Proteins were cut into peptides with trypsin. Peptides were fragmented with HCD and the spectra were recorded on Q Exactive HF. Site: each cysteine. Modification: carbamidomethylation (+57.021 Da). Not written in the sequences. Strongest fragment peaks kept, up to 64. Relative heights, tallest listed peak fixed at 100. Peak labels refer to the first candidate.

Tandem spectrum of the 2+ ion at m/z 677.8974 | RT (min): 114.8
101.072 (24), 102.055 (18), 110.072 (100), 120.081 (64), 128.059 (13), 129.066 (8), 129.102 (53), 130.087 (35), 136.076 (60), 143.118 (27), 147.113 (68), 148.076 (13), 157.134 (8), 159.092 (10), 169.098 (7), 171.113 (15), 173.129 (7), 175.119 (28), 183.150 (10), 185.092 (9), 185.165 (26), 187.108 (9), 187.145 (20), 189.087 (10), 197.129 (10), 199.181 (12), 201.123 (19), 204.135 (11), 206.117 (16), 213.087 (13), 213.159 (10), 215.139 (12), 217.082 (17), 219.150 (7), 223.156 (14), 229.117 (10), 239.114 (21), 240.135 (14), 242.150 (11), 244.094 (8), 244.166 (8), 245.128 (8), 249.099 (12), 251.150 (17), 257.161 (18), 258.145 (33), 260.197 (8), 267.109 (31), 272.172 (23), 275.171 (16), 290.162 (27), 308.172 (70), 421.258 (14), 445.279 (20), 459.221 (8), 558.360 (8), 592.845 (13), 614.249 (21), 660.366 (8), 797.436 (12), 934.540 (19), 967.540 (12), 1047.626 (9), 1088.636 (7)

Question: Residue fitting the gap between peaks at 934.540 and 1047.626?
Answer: A residue mass of 113.084, that of leucine or isoleucine (L/I), matches the observed gap of 113.086.

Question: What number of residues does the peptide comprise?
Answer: A total of 12 residues.

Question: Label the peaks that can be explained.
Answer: {"y1": 147.113, "y2": 275.171, "y4": 445.279, "y5": 558.360, "y8": 934.540, "y9": 1047.626, "y10++": 592.845, "b2": 171.113, "b3": 308.172, "b4": 421.258, "b7": 797.436, "b9": 967.540, "y1-H2O": 129.102, "y1-NH3": 130.087, "y2-H2O": 257.161, "y2-NH3": 258.145, "b3-H2O": 290.162, "a2": 143.118, "VL-CO internal": 185.165, "VL internal": 213.159, "LH-CO internal": 223.156, "IQ internal": 242.150, "LH internal": 251.150, "imm(Q)": 101.072, "imm(H)": 110.072, "imm(Y)": 136.076}

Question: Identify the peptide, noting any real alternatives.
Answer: GLHLYNVLGIQK
Confidence in the match: 0.99
Other candidates: none